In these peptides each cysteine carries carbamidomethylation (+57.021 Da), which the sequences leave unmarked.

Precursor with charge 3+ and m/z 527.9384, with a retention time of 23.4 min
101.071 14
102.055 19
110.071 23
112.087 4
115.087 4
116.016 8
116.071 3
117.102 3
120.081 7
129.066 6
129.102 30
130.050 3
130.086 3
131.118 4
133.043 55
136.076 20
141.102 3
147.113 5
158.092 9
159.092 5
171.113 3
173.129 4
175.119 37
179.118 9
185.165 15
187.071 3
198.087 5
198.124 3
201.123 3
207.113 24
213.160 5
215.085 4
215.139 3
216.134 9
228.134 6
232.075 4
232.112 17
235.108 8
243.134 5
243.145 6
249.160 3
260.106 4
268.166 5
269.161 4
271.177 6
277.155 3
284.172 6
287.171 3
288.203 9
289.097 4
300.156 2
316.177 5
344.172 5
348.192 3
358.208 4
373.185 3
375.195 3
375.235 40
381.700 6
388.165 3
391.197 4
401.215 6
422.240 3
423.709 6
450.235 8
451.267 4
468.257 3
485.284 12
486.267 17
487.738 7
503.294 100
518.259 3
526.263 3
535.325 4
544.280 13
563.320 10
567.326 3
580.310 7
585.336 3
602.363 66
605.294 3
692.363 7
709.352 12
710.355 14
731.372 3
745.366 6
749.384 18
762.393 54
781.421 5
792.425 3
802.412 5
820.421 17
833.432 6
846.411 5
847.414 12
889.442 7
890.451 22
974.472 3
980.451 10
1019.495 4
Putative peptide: SKAYLEGACVQSLR
ID confidence: 0.98
PTMs: only the fixed ones
Elemental formula: C67H112N20O22S
Theoretical neutral mass: 1580.7981 Da
Precursor error: -3.0 ppm
Bond coverage: 12 of 13
Order not shown by the fragments: S1-K2
Fragment ions: Q immonium = 101.07 | E immonium = 102.06 | R-17 immonium = 112.09 | int(GA) = 129.07 | C(cam) immonium = 133.04 | Y immonium = 136.08 | y1-17 = 158.09 | int(SL-28) = 173.13 | y1 = 175.12 | y3-18^2+ = 179.12 | int(EG) = 187.07 | b2-18 = 198.12 | int(SL) = 201.12 | int(AY-28) = 207.11 | int(LE-28) = 215.14 | b2 = 216.13 | int(VQ) = 228.13 | int(AC) = 232.08 | int(CV-28) = 232.11 | int(AY) = 235.11 | int(LE) = 243.13 | y4-18^2+ = 243.15 | int(YL-28) = 249.16 | int(CV) = 260.11 | b3-18 = 269.16 | y2-17 = 271.18 | int(YL) = 277.16 | b3 = 287.17 | y2 = 288.20 | int(GAC) = 289.10 | int(LEG) = 300.16 | int(AYL) = 348.19 | y3-17 = 358.21 | y6-17^2+ = 373.19 | b7^2+ = 375.20 | y3 = 375.24 | y6^2+ = 381.70 | int(CVQ) = 388.17 | a4 = 422.24 | b4 = 450.24 | y4-18 = 485.28 | y4-17 = 486.27 | y4 = 503.29 | a5 = 535.33 | b5 = 563.32 | y5-17 = 585.34 | y5 = 602.36 | b6 = 692.36 | b7-18 = 731.37 | y6-17 = 745.37 | b7 = 749.38 | y6 = 762.39 | a8 = 792.43 | b8-18 = 802.41 | b8 = 820.42 | y7 = 833.43 | y8 = 890.45 | b9 = 980.45 | y9 = 1019.50

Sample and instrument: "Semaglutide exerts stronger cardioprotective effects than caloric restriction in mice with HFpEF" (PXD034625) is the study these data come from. The sample was prepared from Mus musculus. The sample: material: blood plasma. Enzyme: trypsin. Fragmentation: HCD.